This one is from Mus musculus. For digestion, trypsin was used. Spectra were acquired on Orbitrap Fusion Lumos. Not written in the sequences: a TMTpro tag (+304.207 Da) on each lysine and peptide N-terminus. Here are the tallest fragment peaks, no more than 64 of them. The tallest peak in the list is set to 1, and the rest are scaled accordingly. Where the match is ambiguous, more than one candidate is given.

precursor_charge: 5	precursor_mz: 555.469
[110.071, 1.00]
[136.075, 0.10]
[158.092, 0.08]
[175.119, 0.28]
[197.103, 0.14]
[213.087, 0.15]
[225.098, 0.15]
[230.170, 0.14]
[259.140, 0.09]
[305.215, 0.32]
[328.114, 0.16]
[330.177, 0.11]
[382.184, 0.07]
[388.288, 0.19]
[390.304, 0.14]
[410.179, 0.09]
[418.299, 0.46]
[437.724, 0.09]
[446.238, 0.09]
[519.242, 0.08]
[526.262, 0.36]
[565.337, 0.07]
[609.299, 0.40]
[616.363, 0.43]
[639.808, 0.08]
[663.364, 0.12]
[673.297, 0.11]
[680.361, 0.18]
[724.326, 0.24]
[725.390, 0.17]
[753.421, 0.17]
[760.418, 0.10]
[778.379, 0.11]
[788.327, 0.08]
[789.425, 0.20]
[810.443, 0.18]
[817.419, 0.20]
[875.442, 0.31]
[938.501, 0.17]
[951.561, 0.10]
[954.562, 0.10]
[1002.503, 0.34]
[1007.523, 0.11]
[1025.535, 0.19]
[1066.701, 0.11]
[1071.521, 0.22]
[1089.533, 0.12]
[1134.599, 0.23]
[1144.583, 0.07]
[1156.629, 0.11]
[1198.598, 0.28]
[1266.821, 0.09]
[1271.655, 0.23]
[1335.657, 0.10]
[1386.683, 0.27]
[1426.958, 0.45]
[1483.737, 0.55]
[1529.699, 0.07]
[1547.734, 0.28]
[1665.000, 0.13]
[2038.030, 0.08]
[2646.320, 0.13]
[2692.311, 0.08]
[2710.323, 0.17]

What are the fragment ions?
175.119 → y1
526.262 → y4
673.297 → y5
788.327 → y6
1335.657 → y8
1547.734 → y10
418.299 → b1
565.337 → b2
680.361 → b3
817.419 → b4
437.724 → b5 2+
1002.503 → b6
1089.533 → b7
158.092 → y1-NH3
259.140 → y2-NH3
609.299 → y5-CH4SO
724.326 → y6-CH4SO
1156.629 → y7-CH4SO
1271.655 → y8-CH4SO
1386.683 → y9-CH4SO
1483.737 → y10-CH4SO
616.363 → b3-CH4SO
753.421 → b4-CH4SO
810.443 → b5-CH4SO
938.501 → b6-CH4SO
1025.535 → b7-CH4SO
1071.521 → b7-H2O
390.304 → a1
789.425 → a4
328.114 → internal PDD
410.179 → internal HGQS
663.364 → internal DDK
760.418 → internal PDDK
875.442 → internal PDDKD
110.071 → imm. H
136.075 → imm. Y
305.215 → intact tag

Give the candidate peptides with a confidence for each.
LM[Oxidation]DHGQSHPDDKDM[Oxidation]YSTR
Estimated confidence: 99%
Alternatives: none found

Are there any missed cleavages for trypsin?
1 found, after K12.